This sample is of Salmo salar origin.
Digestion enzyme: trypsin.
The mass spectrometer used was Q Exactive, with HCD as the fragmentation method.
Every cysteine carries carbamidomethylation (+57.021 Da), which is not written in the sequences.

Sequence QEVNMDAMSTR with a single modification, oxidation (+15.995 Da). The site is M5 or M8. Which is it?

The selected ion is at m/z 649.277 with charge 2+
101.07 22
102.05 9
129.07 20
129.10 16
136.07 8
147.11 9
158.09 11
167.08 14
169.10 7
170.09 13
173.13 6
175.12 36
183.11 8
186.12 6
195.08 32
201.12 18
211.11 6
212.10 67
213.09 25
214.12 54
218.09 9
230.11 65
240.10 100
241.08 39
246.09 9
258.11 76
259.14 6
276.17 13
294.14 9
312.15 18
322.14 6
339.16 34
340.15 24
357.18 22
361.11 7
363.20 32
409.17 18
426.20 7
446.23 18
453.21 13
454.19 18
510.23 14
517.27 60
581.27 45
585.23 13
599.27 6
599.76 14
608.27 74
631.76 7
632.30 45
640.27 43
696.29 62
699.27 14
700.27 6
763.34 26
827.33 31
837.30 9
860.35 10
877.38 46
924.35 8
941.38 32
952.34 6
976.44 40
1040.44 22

Ion(s) y4 at 510.23, y5 at 581.27 and y6 at 696.29: match for M8, no match for M5. The modified residue is M8: QEVNMDAM[+15.9949]STR.

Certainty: 0.99
Matched peaks: b2-H2O (240.10), b2 (258.11), a2 (230.11), y6 (696.29), y5-CH4SO (517.27), int(VN) (214.12), y8-CH4SO (877.38), y5 (581.27), y6-CH4SO (632.30), precursor-H2O(2+) (640.27), y9-CH4SO (976.44), b2-NH3 (241.08), y1 (175.12), b3-H2O (339.16), y8 (941.38), y3 (363.20), y7 (827.33), y7-CH4SO (763.34), b3-NH3 (340.15), y9 (1040.44), a1 (101.07), b3 (357.18), b4-NH3 (454.19), y4-CH4SO (446.23), y4 (510.23), b6-H2O (699.27), b5-NH3 (585.23), b4-H2O (453.21), y2 (276.17), y1-NH3 (158.09), imm E (102.05), int(NM-CO) (218.09), int(NM) (246.09), y8-NH3 (924.35), int(NMD) (361.11), int(VN-CO) (186.12), y2-NH3 (259.14)